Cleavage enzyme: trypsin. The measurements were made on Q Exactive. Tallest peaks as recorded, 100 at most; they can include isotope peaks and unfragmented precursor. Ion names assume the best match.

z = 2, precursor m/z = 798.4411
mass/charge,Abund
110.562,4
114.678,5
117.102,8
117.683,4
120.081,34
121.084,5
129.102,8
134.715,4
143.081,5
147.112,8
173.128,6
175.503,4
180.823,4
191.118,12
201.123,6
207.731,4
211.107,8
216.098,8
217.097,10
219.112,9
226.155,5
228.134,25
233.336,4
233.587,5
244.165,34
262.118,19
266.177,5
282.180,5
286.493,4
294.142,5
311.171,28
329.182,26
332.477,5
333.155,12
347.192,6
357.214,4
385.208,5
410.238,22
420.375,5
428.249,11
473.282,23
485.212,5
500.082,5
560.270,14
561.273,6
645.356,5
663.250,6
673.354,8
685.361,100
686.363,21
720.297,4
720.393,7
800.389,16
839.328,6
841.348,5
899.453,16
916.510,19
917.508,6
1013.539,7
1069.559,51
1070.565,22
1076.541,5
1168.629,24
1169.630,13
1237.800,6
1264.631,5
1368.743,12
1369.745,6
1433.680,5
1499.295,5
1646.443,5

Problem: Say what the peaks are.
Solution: int. TV-CO 173.128 | int. TV 201.123 | b2-NH3 211.107 | b2 228.134 | b3-H2O 311.171 | b3 329.182 | int. TVVG 357.214 | int. GLVD 385.208 | b4-H2O 410.238 | b4 428.249 | y4 473.282 | y6 685.361 | y6 isotope 686.363 | y7 800.389 | y8 899.453 | y10 1069.559 | y10 isotope 1070.565 | y11 1168.629 | y11 isotope 1169.630 | y13 1368.743 | y13 isotope 1369.745

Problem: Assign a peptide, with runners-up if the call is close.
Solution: {"VQTVVGLVDPDQLGR": 0.99}

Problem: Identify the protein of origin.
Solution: N-acetyltaurine hydrolase (PTER, A0A671VWX0), residues 8 to 22.

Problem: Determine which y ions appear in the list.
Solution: y4, y6, y7, y8, y10, y11 and y13.